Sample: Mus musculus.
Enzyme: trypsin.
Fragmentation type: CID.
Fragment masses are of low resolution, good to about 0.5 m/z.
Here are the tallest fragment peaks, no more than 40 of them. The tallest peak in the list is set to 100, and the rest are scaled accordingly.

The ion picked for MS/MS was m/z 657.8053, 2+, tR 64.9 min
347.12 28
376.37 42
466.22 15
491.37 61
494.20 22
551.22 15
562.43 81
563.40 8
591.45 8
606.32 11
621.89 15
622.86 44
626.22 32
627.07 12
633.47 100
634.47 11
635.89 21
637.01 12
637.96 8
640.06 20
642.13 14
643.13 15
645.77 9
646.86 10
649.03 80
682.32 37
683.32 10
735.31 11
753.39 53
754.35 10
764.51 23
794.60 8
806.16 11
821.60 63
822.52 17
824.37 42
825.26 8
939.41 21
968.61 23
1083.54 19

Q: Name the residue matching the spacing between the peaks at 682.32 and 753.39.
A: Here the gap is 71.07, a match for alanine (A) with its residue mass of 71.04.

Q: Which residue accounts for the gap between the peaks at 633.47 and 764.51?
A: The gap comes to 131.04. The residue that fits is methionine (M), residue mass 131.04.

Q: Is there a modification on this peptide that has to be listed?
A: Yes. To be listed: carbamidomethylation on C1 and a TMT 6/10/11-plex tag on K10.

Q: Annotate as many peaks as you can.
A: {"376.37": "y1", "491.37": "y2", "562.43": "y3", "633.47": "y4", "764.51": "y5", "821.60": "y6", "968.61": "y7", "1083.54": "y8", "347.12": "b3", "494.20": "b4", "551.22": "b5", "682.32": "b6", "753.39": "b7", "824.37": "b8", "939.41": "b9", "735.31": "b7-H2O", "466.22": "a4", "649.03": "precursor-H2O++", "563.40": "y3 isotope", "634.47": "y4 isotope", "683.32": "b6 isotope", "754.35": "b7 isotope", "822.52": "y6 isotope", "825.26": "b8 isotope"}

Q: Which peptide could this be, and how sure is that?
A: C[+57.0215]ADFGMAADK[+229.1629]
Assignment confidence: 0.99

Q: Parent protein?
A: Propionyl-CoA carboxylase beta chain, mitochondrial (Pccb, Q99MN9), residues 92 to 101.